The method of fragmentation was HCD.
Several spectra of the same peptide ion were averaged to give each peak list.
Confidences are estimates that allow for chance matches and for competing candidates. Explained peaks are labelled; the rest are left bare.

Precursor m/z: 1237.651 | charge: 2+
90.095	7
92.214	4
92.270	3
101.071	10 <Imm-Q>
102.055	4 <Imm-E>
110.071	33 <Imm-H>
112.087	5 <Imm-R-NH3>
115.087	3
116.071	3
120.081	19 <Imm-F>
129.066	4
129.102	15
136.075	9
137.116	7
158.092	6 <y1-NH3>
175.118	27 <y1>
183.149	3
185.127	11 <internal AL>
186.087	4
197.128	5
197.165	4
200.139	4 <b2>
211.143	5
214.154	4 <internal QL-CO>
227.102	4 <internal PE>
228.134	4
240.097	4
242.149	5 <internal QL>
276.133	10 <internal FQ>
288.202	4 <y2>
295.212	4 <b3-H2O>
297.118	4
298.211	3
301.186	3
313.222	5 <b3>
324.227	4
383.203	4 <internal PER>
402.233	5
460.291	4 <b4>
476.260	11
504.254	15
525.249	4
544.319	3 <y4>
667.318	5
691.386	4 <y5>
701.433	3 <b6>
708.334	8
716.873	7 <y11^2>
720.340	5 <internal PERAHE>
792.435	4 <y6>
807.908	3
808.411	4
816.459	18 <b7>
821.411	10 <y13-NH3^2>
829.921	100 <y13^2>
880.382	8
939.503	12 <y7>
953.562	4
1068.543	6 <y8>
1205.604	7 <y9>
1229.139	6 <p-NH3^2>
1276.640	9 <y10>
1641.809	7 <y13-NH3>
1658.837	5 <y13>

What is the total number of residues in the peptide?
It contains 20 residues.

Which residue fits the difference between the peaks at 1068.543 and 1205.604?
With a residue mass of 137.059, histidine (H) matches the gap of 137.061.

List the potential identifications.
#1 KALFQLDPERAHEFTFQQLR (0.99)

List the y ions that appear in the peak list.
y1, y2, y4, y5, y6, y7, y8, y9, y10, y11 and y13.

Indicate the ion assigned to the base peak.
The signal at m/z 829.921 is annotated y13^2: the last 13 residues (PERAHEFTFQQLR), charge 2+.

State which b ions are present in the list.
b2, b3, b4, b6 and b7.